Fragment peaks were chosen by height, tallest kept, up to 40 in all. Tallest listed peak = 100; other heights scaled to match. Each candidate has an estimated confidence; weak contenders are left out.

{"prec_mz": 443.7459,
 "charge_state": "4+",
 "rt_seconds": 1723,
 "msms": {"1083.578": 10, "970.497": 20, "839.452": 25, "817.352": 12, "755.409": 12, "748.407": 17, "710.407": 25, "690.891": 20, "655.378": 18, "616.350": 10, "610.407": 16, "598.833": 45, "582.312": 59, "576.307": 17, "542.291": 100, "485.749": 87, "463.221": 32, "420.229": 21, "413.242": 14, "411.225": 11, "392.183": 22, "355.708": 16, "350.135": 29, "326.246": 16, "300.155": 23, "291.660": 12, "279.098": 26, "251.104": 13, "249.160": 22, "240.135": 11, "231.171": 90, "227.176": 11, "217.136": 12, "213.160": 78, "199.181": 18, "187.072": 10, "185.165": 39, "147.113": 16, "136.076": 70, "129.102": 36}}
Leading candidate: IYDALILMEKHNVGR
Certainty: high
Molecular formula: C79H130N22O22S | Theoretical neutral mass: 1770.9451 Da | Protein: CBS domain-containing protein (MMP0052, Q6M165) | Residues: 252-266 | Protein's organism: Methanococcus maripaludis | Neutral mass: 1770.954 Da
Labelled peaks:
  542.29 y9(2+)
  485.75 y8(2+)
  136.08 Y immonium
  582.31 y5
  598.83 y10(2+)
  463.22 b4
  350.14 int YDA
  279.10 int YD
  839.45 y7
  710.41 y6
  300.16 int DAL
  249.16 a2
  392.18 b3
  420.23 y7(2+)
  970.50 y8
  690.89 y12(2+)
  655.38 y11(2+)
  199.18 int LI-CO
  576.31 b5
  748.41 y13(2+)
  355.71 y6(2+)
  413.24 int DALI
  251.10 int YD-CO
  291.66 y5(2+)
  227.18 int LI
  411.23 y7-H2O(2+)
  187.07 int DA
  1083.58 y9

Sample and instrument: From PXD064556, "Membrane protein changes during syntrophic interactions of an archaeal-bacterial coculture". Species in the dataset: Nitratidesulfovibrio vulgaris str. Hildenborough and Methanococcus maripaludis S2. The protein sample was treated with trypsin for digestion. MS instrument: Orbitrap Exploris 480 | fragmentation: HCD.